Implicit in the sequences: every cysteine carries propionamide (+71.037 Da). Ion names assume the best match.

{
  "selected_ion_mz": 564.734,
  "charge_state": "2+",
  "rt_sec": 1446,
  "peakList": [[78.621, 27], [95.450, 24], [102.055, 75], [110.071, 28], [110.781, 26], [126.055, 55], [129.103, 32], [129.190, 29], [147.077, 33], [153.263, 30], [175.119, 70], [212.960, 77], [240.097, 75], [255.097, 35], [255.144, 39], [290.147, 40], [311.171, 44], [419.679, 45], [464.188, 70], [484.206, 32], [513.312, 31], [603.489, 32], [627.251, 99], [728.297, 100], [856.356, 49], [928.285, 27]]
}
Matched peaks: y1 +R 175.12, y2 +D 290.15, y3 +C 464.19, y4 +Y 627.25, y5 +T 728.30, y6 +Q 856.36, y6-H2O(2+) 419.68, b2-H2O 255.10, b4-H2O 484.21, imm E 102.06
Proposed sequence: (+42.01)-TEQTYCDR 0.99
Elemental formula: C45H69N13O19S
Bonds covered: 6 of 7
Observed mass: 1127.453 Da
Order not fixed by the main ion series: T1-E2

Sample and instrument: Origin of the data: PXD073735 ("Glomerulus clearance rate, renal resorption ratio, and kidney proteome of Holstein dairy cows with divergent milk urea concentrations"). Organism: Bos taurus. Experimental condition: strain: German Holstein; material: kidney cortex and medulla; medium: total mixed ration, 15% crude protein. The proteins had been digested by trypsin. MS instrument: Q Exactive HF.